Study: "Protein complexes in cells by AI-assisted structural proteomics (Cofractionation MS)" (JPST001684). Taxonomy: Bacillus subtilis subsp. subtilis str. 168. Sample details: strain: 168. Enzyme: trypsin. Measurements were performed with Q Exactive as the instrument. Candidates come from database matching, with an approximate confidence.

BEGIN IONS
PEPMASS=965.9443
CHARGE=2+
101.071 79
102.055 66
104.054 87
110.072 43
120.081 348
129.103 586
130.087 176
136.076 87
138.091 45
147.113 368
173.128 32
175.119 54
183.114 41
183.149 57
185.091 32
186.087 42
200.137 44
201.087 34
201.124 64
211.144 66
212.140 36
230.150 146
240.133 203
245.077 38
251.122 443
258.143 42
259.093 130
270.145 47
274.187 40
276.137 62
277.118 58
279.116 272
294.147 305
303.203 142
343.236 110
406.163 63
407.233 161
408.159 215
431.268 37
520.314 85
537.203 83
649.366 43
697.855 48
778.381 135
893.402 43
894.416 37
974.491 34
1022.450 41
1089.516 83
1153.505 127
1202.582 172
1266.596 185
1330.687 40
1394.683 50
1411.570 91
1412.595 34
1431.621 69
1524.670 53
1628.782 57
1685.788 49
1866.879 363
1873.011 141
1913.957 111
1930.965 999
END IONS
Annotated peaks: y1 +K = 147.11, y2 +M[Oxidation] = 294.15, y3 +L = 407.23, y4 +L = 520.31, y5 +E = 649.37, y10 = 1266.60, y11 +K = 1394.68, y11++ = 697.86, b2 +MF = 279.12, b3 +E = 408.16, b4 +E = 537.20, b6 +KL = 778.38, b7 +D = 893.40, b8 +E = 1022.45, b9 +M = 1153.51, b11 +EE = 1411.57, b12 +L = 1524.67, y1-H2O = 129.10, y1-NH3 = 130.09, y2-CH4SO = 230.15, y2-H2O = 276.14, y2-NH3 = 277.12, y3-CH4SO = 343.24, y8-CH4SO = 974.49, y9-CH4SO = 1089.52, y11-CH4SO = 1330.69, a2 = 251.12, int(EK-H2O) = 240.13, int(DE) = 245.08, int(EK) = 258.14, int(EE) = 259.09, int(FEE) = 406.16, imm(E) = 102.06, imm(M) = 104.05, imm(F) = 120.08
Candidate sequences:
- MFEEKLDEMEELLM[Oxidation]K - secure
Mods: oxidation on M14
Elemental formula: C83H135N17O29S3
Matched intensity: 62%
Bond coverage: 13 of 14
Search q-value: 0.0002
Protein match: Oligopeptidase PepF (pepF, O31605)
Residues: 652-666
Precursor neutral mass: 1929.874 Da
Residues the ladder does not order: M1-F2